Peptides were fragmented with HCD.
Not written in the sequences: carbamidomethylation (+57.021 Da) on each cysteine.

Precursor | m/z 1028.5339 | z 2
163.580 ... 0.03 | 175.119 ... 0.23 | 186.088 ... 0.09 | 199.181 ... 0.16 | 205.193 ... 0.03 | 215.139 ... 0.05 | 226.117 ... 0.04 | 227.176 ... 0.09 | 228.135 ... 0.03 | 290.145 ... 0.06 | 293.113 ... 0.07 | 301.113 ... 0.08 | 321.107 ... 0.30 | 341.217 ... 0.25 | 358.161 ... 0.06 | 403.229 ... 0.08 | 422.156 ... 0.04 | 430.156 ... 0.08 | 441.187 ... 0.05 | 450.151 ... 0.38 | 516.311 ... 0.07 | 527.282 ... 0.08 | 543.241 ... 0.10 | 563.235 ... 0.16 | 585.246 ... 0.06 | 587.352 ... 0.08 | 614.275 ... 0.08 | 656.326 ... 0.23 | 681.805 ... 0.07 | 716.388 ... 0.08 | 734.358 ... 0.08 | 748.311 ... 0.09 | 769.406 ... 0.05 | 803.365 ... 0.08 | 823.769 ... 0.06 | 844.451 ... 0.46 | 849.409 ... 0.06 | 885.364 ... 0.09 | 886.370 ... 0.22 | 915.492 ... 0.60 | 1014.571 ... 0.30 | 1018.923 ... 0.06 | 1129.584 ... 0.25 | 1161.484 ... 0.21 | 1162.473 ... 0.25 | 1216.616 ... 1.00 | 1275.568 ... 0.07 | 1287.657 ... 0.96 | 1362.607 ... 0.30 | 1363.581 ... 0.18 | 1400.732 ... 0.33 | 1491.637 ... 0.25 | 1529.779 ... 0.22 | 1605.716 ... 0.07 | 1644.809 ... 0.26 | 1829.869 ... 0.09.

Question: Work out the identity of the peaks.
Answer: y12 = 1216.62 | y13 = 1287.66 | y9 = 915.49 | y8 = 844.45 | y14 = 1400.73 | y10 = 1014.57 | y16 = 1644.81 | y11 = 1129.58 | b3 = 341.22 | b6 = 656.33 | y1 = 175.12 | y15 = 1529.78 | a2 = 199.18 | int. NA = 186.09 | y18 = 1829.87 | b2 = 227.18 | y6 = 716.39 | int. NAD = 301.11 | b5 = 527.28 | y5 = 587.35 | y3 = 403.23 | int. NADE = 430.16 | y4 = 516.31 | y2 = 290.15 | int. DEL = 358.16 | y17-H2O²⁺ = 849.41 | b7 = 769.41 | int. IN = 228.14

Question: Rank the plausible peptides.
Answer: LINADELASDVAGAEALLDR
Confidence: 99%

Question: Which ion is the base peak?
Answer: m/z 1216.616 = y12; the last 12 residues (SDVAGAEALLDR), charge 1+.

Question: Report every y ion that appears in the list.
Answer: y1, y2, y3, y4, y5, y6, y8, y9, y10, y11, y12, y13, y14, y15, y16 and y18.

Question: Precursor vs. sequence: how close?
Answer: Theory gives m/z 1028.5315; the error is then +2.3 ppm.

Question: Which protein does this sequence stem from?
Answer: Spectrin alpha chain, non-erythrocytic 1 (SPTAN1, Q13813), residues 383 to 402.